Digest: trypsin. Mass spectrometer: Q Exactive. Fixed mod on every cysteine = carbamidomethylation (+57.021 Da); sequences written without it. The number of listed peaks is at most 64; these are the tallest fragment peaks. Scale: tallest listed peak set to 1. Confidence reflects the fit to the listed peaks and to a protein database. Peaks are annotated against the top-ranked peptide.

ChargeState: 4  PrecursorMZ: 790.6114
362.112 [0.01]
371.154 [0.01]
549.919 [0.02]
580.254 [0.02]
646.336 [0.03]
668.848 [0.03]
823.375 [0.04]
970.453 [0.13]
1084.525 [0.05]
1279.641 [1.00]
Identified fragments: 823.375: y6 | 970.453: y7 | 1279.641: y10 | 362.112: b3
Suggested sequence: SNCPSTGGDDTLSSLDATTPVLFDNHFYK [tentative, 60%] / other [tentative, 40%]
Observed mass: 3158.416 Da